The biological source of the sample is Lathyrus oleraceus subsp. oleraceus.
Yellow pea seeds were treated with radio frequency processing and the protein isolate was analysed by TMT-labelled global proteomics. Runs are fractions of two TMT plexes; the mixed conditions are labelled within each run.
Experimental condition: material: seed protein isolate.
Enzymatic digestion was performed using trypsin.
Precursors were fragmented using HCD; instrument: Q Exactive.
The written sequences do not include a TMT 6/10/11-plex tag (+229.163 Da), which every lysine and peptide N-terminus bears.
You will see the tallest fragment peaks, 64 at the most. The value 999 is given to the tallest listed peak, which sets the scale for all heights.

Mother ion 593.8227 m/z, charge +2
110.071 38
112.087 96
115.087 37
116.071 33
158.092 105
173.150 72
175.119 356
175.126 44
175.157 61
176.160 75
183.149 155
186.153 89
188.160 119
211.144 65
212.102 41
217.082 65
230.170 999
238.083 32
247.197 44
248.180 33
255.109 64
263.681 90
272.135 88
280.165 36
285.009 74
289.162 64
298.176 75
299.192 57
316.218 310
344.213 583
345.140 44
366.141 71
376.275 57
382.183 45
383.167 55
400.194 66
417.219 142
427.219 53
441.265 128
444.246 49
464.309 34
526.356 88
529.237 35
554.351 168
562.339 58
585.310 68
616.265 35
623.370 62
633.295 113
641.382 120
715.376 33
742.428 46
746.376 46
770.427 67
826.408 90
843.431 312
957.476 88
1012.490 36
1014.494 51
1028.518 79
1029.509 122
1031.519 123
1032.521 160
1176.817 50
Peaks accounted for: 175.119 [y1 +R], 289.162 [y2 +N], 417.219 [y3 +Q], 633.295 [y5 +SE], 746.376 [y6 +I], 843.431 [y7 +P], 344.213 [b1 +N], 441.265 [b2 +P], 554.351 [b3 +I], 641.382 [b4 +S], 770.427 [b5 +E], 158.092 [y1-NH3], 272.135 [y2-NH3], 400.194 [y3-NH3], 529.237 [y4-NH3], 616.265 [y5-NH3], 826.408 [y7-NH3], 623.370 [b4-H2O], 316.218 [a1], 526.356 [a3], 742.428 [a5], 585.310 [precursor-NH3++], 183.149 [internal PI-CO], 211.144 [internal PI], 217.082 [internal SE], 280.165 [internal PIS-H2O], 298.176 [internal PIS], 345.140 [internal SEQ], 427.219 [internal PISE], 112.087 [R-NH3 immonium], 230.170 [whole tag]
ID: NPISEQNR
Posterior probability: 0.99
Modified residues: only the fixed ones
Elemental formula: C46[13C]4H84N15[15N]O17
Calculated monoisotopic mass: 1185.6305 Da
Error: +0.3 ppm
Share of listed intensity explained: 69%
Bonds covered: 7 of 7
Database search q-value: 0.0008
Protein's organism: Pisum sativum
Precursor neutral mass: 1185.631 Da